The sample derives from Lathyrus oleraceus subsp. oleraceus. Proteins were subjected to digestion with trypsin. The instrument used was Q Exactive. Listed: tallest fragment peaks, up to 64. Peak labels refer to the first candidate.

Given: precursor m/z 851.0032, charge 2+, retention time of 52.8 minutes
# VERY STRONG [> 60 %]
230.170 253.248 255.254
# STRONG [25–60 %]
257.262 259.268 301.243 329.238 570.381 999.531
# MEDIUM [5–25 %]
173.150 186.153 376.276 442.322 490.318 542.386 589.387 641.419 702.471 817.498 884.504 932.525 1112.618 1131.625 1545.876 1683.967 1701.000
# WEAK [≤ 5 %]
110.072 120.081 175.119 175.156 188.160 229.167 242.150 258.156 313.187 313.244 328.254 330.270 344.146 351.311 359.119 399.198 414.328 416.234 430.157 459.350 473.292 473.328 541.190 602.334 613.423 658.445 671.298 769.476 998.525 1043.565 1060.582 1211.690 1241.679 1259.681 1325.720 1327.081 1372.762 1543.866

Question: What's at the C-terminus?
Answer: That is lysine (K).

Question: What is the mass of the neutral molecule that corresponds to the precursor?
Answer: Neutral mass: 1699.992 Da; formula: (m/z − 1.00728) × 2.

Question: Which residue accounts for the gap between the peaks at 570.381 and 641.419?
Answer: A residue mass of 71.037, that of alanine (A), matches the observed gap of 71.038.

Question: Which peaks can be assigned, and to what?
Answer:
tag ion	230.170
a1+	301.243
internal LQA	313.187
b1+	329.238
internal DDL	344.146
internal QDD	359.119
y1+	376.276
a2+	414.328
internal AQDD	430.157
b2+	442.322
y2-NH3+	473.292
y2+	490.318
a3+	542.386
b3+	570.381
y3+	589.387
a4+	613.423
b4+	641.419
y4+	702.471
b5+	769.476
y5+	817.498
b6+	884.504
y6+	932.525
b7+	999.531
y7-NH3+	1043.565
y7+	1060.582
b8+	1112.618
y8+	1131.625
b9+	1211.690
y9-H2O+	1241.679
y9+	1259.681
b10+	1325.720
y10+	1372.762
prec+	1701.000

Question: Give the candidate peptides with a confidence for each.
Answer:
  [+229.1629]-VLQAQDDLVNK[+229.1629]	0.99

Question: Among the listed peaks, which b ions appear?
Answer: b1, b2, b3, b4, b5, b6, b7, b8, b9 and b10.

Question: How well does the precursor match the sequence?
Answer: The computed m/z is 851.0010; the error is therefore +2.6 ppm.

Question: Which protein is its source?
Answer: V-type proton ATPase subunit E1 (KIW84_025396, A0A9D5B8X4, Pisum sativum), residues 134 to 144.

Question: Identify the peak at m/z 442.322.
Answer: The m/z 442.322 peak is b2+, meaning the first 2 residues (VL), charge 1+.